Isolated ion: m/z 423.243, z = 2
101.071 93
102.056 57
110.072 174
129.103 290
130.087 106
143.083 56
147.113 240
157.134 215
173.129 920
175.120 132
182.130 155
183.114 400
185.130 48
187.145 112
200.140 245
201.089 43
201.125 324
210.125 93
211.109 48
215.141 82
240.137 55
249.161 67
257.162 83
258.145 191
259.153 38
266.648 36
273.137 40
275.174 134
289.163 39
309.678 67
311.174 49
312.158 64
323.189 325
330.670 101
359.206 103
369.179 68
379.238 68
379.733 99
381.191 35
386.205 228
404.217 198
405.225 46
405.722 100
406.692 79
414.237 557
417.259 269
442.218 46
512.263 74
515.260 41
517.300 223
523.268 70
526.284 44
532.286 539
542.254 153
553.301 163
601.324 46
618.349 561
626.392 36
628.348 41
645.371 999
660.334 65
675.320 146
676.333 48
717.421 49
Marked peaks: 618.35 y5 | 414.24 parent-H2O++ | 129.10 y1-H2O | 200.14 a2 | 147.11 y1 | 386.21 y3-H2O | 517.30 y4 | 404.22 y3 | 258.15 y2-NH3 | 553.30 b5-H2O | 275.17 y2 | 130.09 y1-NH3 | 359.21 y6++ | 210.13 b2-H2O | 101.07 a1 | 257.16 y2-H2O | 309.68 y5++ | 312.16 b3-NH3 | 102.06 immonium E | 717.42 y6 | 311.17 b3-H2O | 211.11 b2-NH3 | 601.32 y5-NH3 | 259.15 y4++
Proposed sequence: QVTLEQK, firm, 99%
PTMs: none
Theoretical neutral mass: 844.4654 Da
Intensity explained: 38%
Bond coverage: 6 of 6
Protein: Nif-specific regulatory protein (DEACI_1610, A0A8S0VYX0)
Order not fixed by the main ion series: none

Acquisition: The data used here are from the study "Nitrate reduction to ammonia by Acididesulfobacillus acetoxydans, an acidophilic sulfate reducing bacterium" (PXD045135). The sample originates from Acididesulfobacillus acetoxydans. Recorded for this sample: strain: DSM 29876; material: cells; medium: anoxic basal medium with glycerol and yeast extract; time: mid-exponential phase; treatment: nitrate as electron acceptor (20 mM nitrate). Digestion protease: trypsin. The spectra come from Orbitrap Exploris 480, and fragmentation was by HCD.